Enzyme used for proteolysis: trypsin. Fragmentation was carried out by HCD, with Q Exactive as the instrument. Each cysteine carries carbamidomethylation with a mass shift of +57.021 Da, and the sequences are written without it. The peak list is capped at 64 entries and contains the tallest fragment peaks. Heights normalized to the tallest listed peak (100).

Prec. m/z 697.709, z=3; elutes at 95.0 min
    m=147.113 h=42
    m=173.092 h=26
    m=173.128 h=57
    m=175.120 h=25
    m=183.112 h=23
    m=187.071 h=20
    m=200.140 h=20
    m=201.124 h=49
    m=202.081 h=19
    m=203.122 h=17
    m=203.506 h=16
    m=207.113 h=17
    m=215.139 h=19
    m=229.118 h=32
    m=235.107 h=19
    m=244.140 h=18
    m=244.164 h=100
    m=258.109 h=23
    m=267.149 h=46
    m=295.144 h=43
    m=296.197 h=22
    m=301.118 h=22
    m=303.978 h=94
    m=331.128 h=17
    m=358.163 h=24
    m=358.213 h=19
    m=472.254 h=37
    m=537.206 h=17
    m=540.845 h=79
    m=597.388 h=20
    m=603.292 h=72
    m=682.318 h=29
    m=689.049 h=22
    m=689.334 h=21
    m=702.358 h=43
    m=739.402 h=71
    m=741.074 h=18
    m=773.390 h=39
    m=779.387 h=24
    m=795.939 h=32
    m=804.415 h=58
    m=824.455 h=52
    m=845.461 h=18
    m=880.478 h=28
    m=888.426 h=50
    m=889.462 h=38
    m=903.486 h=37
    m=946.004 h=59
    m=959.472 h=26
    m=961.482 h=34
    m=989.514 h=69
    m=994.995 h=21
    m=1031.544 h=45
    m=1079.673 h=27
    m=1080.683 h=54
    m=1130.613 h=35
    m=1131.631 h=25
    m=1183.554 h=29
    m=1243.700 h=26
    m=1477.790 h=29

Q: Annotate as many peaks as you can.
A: 147.11 (y(1) +K) | 804.42 (y(7)) | 903.49 (y(8) +V) | 1031.54 (y(9) +Q) | 1130.61 (y(10) +V) | 1243.70 (y(11) +L) | 1477.79 (y(13) +AY) | 739.40 (y(13) 2+) | 795.94 (y(14) 2+ +I) | 824.46 (y(15) 2+ +G) | 946.00 (y(17) 2+ +NE) | 989.51 (y(18) 2+ +S) | 201.12 (b(2) +IS) | 961.48 (b(9)) | 200.14 (y(3)-NH3 2+) | 183.11 (b(2)-H2O) | 173.13 (a(2))

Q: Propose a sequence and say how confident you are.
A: ISNEGIAYLVQVSEGDLRK (confident)

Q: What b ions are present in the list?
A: b2 and b9.

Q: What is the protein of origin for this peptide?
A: Replication factor C subunit 4 (RFC4, A0A3Q1M190), residues 222 to 240.